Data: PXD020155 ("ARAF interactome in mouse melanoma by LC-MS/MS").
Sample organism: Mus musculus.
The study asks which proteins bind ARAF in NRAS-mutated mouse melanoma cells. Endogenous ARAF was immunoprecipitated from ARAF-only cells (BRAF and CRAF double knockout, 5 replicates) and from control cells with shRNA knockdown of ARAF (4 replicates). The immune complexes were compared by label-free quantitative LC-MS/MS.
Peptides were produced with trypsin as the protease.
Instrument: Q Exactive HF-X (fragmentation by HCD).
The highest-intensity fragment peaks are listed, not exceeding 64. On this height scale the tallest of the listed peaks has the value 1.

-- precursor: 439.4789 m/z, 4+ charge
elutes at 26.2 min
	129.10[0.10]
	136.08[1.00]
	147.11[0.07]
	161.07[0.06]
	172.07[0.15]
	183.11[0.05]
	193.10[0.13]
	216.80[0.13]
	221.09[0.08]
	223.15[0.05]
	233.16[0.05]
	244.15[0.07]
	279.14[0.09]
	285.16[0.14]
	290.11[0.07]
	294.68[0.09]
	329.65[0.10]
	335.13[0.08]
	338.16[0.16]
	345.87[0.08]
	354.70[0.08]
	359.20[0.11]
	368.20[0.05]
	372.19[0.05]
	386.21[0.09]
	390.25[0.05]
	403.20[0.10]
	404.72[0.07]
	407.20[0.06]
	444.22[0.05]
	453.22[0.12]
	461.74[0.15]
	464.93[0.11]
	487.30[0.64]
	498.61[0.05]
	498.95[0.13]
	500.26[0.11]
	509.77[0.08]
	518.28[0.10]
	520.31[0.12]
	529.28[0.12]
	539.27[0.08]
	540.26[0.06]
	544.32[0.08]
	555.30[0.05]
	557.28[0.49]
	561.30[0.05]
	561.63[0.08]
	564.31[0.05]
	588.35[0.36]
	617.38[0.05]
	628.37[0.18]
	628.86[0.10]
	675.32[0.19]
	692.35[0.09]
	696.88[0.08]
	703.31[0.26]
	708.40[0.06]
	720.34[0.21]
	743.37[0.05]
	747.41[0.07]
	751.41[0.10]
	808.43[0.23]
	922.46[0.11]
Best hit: RQTNGYLNGYTPSRK
Confidence in the match: 0.99
Molecular formula: C75H119N25O24
Intensity explained: 67%
Bond coverage: 12 of 14
Protein's organism: Mus musculus
Assigned peaks: 147.11 is y(1), 390.25 is y(3), 487.30 is y(4), 244.15 is y(4)²⁺, 588.35 is y(5), 294.68 is y(5)²⁺, 751.41 is y(6), 808.43 is y(7), 404.72 is y(7)²⁺, 922.46 is y(8), 461.74 is y(8)²⁺, 518.28 is y(9)²⁺, 285.16 is b(2), 386.21 is b(3), 500.26 is b(4), 557.28 is b(5), 279.14 is b(5)²⁺, 720.34 is b(6), 129.10 is y(1)-H2O, 453.22 is y(8)-NH3²⁺, 509.77 is y(9)-NH3²⁺, 368.20 is b(3)-H2O, 539.27 is b(5)-H2O, 540.26 is b(5)-NH3, 703.31 is b(6)-NH3, 529.28 is a(5), 692.35 is a(6), 172.07 is internal-NG, 193.10 is internal-GY-CO, 221.09 is internal-GY, 335.13 is internal-NGY, 136.08 is imm(Y)